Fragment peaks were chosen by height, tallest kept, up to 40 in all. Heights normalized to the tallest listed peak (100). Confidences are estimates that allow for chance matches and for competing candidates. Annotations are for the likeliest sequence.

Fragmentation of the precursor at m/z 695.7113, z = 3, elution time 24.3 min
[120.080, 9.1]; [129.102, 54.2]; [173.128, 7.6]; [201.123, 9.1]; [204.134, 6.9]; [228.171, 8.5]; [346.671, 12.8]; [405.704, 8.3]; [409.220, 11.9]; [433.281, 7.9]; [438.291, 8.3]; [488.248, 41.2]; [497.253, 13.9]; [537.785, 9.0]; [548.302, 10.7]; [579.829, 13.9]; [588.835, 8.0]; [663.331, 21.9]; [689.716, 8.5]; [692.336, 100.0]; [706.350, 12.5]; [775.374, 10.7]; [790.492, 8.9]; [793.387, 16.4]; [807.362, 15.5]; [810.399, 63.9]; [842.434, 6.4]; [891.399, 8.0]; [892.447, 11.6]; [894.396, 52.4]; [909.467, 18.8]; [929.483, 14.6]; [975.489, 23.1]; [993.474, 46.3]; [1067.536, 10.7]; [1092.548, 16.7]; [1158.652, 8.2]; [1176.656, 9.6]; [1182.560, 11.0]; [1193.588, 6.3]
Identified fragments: 204.134: y2 +GK | 433.281: y4 +TK | 548.302: y5 +D | 663.331: y6 +D | 810.399: y7 +F | 405.704: y7^2+ | 909.467: y8 +V | 1067.536: y10 +GT | 1182.560: y11 +D | 929.483: y17^2+ | 228.171: b2 +VK | 790.492: b7 | 1176.656: b11 | 588.835: b11^2+ | 129.102: y1-H2O | 892.447: y8-NH3 | 497.253: y9-NH3^2+ | 1158.652: b11-H2O | 579.829: b11-H2O^2+ | 689.716: prec-H2O^3+ | 173.128: int. TV-CO | 201.123: int. TV | 120.080: immonium F
Ranking:
1. VKYKGTLLDGTVFDDTKGK | firm, 99%
Molecular formula: C94H153N23O30 | Mass error: -1.6 ppm | Backbone bonds with an ion: 10 of 18 | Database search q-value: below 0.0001 | Species: Akkermansia muciniphila | Order not fixed by the main ion series: V1-K2, Y3-L7, G10-T11, T16-K17, G18-K19
Further peaks fit a co-eluting peptide: SAAKNYASVTVVSDPADYAR [z=3] - 409.220: y3 | 692.336: y6 | 706.350: b7 | 793.387: b8 | 807.362: y7 | 894.396: y8

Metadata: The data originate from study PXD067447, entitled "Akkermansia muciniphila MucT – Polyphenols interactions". The sample is from Akkermansia muciniphila ATCC BAA-835. Sample details: strain: MucT (ATCC BAA-835); material: cells; medium: basal medium; treatment: vehicle control; time: 21 h. The sample was digested using trypsin. Fragmentation: HCD; instrument: Orbitrap Exploris 480.